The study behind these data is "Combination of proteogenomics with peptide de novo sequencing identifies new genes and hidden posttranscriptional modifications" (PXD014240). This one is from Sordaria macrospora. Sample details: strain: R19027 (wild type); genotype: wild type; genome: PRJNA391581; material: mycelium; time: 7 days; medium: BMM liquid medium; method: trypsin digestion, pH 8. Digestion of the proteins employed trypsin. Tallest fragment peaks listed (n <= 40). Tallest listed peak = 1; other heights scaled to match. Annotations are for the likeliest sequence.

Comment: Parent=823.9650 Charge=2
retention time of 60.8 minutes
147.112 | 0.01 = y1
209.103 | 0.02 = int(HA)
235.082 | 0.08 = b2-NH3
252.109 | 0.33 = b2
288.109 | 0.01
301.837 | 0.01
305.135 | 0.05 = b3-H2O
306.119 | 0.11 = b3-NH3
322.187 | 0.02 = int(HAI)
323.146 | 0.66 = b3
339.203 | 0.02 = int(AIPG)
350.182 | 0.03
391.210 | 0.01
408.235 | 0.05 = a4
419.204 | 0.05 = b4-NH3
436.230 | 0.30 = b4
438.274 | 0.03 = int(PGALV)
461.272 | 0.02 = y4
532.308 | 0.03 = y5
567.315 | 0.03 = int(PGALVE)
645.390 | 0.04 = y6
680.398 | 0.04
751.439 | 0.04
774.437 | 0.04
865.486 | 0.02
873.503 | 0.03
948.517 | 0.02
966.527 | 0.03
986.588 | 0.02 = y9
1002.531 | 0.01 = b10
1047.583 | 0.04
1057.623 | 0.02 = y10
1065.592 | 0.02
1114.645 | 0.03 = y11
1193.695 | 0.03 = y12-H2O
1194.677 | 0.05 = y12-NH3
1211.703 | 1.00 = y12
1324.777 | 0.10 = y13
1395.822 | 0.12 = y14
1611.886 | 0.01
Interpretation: NHAIPGALVELANTVK (very high)
Modified residues: none | Mass error: +0.2 ppm | Share of listed intensity explained: 90% | Bond coverage: 10 of 15 | Protein match: Pyruvate decarboxylase (SMACR_04539, A0A8S8ZR47) | Organism: Sordaria macrospora | Measured neutral mass: 1645.915 Da